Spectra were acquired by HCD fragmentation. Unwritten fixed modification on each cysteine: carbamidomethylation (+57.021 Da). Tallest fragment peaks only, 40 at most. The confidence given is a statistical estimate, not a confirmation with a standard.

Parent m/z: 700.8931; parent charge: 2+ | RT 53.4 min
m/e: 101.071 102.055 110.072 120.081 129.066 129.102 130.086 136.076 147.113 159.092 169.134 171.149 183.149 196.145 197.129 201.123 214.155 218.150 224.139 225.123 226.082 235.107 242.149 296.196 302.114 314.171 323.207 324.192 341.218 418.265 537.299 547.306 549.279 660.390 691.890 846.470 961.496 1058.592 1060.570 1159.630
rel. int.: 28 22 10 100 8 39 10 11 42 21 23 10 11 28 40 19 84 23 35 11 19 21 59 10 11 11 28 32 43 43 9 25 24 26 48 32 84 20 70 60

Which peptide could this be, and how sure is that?
QLVVDWLESIAK - confident, 99%

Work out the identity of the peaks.
| m/z | ion |
|---|---|
| 214.155 | a2 |
| 961.496 | y8 |
| 1060.570 | y9 |
| 1159.630 | y10 |
| 242.149 | b2 |
| 691.890 | p-H2O++ |
| 341.218 | b3 |
| 418.265 | y4 |
| 147.113 | y1 |
| 129.102 | y1-H2O |
| 224.139 | b2-H2O |
| 846.470 | y7 |
| 324.192 | b3-NH3 |
| 323.207 | b3-H2O |
| 101.071 | a1 |
| 660.390 | y6 |
| 547.306 | y5 |
| 218.150 | y2 |
| 102.055 | imm(E) |
| 159.092 | imm(W) |
| 201.123 | y2-NH3 |
| 314.171 | int(VVD) |
| 302.114 | int(DW) |
| 225.123 | b2-NH3 |
| 130.086 | y1-NH3 |
| 537.299 | b5-H2O |

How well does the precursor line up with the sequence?
Using the theoretical m/z of 700.8928, one obtains an error of +0.4 ppm.